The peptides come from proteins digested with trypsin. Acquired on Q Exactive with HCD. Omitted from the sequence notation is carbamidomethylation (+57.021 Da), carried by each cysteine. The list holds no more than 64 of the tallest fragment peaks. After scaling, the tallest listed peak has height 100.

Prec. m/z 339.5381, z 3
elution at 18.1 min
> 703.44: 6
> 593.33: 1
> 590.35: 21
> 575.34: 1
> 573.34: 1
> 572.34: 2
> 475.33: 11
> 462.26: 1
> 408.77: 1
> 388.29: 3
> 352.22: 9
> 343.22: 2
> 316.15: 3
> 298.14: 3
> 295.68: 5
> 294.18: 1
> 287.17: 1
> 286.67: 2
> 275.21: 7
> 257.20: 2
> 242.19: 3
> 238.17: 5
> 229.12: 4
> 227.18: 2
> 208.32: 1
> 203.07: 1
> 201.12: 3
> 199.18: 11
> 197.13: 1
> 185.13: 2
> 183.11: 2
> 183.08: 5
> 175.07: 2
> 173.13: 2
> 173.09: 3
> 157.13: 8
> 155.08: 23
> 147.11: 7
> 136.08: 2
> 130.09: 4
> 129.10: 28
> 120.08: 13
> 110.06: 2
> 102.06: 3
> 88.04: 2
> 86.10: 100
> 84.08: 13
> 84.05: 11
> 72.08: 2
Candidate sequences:
- EALLDSLKK | 0.99
Cleavages seen: 7 of 8; Order not fixed by the main ion series: E1-A2
Fragment matches:
  86.10 imm. L/I
  129.10 y1-H2O
  590.35 y5
  84.08 imm. K-NH3
  199.18 LL-CO internal
  84.05 imm. E-H2O
  475.33 y4
  352.22 y6++
  157.13 AL-CO internal
  275.21 y2
  147.11 y1
  703.44 y6
  295.68 y5++
  238.17 y4++
  183.08 b2-H2O
  229.12 LD internal
  130.09 y1-NH3
  102.06 a1
  201.12 SL internal
  173.09 a2
  388.29 y3
  242.19 LK internal
  316.15 LDS internal
  298.14 LDS-H2O internal
  183.11 SL-H2O internal
  227.18 LL internal
  572.34 y5-H2O
  185.13 AL internal
  343.22 y6-H2O++
  286.67 y5-H2O++
  175.07 DS-CO internal
  88.04 imm. D
  257.20 y2-H2O
  173.13 SL-CO internal
  408.77 y7++
  203.07 DS internal
  287.17 y5-NH3++